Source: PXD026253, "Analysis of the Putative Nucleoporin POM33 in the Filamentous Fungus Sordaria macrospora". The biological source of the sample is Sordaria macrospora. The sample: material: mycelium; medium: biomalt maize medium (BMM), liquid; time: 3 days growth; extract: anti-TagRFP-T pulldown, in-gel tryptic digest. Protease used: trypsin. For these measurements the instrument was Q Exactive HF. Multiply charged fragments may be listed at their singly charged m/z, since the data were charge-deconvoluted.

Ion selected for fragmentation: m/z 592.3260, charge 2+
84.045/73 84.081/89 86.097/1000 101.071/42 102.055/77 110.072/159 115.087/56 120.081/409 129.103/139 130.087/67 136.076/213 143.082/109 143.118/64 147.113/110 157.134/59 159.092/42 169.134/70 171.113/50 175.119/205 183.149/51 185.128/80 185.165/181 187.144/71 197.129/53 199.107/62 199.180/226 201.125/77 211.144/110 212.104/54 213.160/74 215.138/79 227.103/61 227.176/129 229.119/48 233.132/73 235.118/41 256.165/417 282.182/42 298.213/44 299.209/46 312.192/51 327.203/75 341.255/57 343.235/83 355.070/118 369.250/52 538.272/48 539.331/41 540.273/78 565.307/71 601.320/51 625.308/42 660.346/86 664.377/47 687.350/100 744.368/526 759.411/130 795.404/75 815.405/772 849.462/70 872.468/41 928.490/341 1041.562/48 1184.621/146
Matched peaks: 175.119 -> y1 +R | 540.273 -> y4 +TTY | 687.350 -> y5 +F | 744.368 -> y6 +G | 815.405 -> y7 +A | 928.490 -> y8 +L | 143.082 -> b2 +AA | 256.165 -> b3 +L | 369.250 -> b4 +L | 115.087 -> a2 | 341.255 -> a4 | 157.134 -> int. AL-CO | 185.128 -> int. AL | 199.180 -> int. LL-CO | 227.176 -> int. LL | 298.213 -> int. ALL | 86.097 -> immonium L/I | 120.081 -> immonium F | 136.076 -> immonium Y
Proposed sequence: AALLAGFTTYR
Probability: 99%
PTMs: none
Chemical formula: C55H86N14O15
Calculated mass: 1182.6397 Da
Error: -1.9 ppm
Share of listed intensity explained: 59%
Cleavages seen: 7 of 10
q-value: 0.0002
Protein match: Amidohydrolase-related domain-containing protein (SMACR_05765, A0A8S8ZPP5)
Species: Sordaria macrospora
Order taken from the database: T8-Y10